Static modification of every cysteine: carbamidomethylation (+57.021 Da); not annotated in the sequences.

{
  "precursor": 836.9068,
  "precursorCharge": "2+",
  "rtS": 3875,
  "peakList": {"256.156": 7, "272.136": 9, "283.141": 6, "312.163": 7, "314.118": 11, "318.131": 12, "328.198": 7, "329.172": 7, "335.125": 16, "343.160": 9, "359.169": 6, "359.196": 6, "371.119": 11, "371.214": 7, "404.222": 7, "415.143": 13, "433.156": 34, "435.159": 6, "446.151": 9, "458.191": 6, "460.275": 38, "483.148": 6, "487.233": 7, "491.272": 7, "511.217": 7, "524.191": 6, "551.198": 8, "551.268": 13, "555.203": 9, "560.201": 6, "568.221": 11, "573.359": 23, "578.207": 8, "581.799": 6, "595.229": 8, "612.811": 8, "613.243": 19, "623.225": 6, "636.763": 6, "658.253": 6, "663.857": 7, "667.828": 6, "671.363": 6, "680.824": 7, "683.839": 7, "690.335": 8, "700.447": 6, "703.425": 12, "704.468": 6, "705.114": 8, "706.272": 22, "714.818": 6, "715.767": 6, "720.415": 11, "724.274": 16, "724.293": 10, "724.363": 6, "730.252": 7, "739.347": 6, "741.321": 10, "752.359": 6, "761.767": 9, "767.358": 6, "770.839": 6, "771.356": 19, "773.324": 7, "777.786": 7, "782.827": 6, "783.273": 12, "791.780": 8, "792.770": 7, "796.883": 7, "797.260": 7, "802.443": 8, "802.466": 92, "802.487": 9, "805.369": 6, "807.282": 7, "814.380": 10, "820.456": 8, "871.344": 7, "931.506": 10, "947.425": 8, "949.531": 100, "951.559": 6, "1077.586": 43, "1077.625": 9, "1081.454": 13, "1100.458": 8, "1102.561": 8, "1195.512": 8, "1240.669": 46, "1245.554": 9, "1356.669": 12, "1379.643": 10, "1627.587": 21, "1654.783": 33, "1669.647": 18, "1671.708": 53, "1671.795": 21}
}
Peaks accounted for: {"y(4)": 460.275, "y(5) +I": 573.359, "y(7) +TQ": 802.466, "y(8) +F": 949.531, "y(9) +Q": 1077.586, "y(10) +Y": 1240.669, "b(3) +TDT": 318.131, "b(4) +D": 433.156, "b(6) +YQ": 724.274, "b(7) +F": 871.344, "b(9) +TQ": 1100.458, "b(4)-H2O": 415.143, "b(5)-H2O": 578.207, "b(6)-H2O": 706.272, "b(10)-H2O": 1195.512}
Best match: TDTDYQFTQIVVDK
Match probability: 99%
PTMs: none
Mass error: -0.1 ppm
Bonds covered: 7 of 13
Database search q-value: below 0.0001

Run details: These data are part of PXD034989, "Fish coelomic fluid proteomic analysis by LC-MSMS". Digestion of the proteins employed trypsin. The mass spectrometer used for acquisition was timsTOF Pro.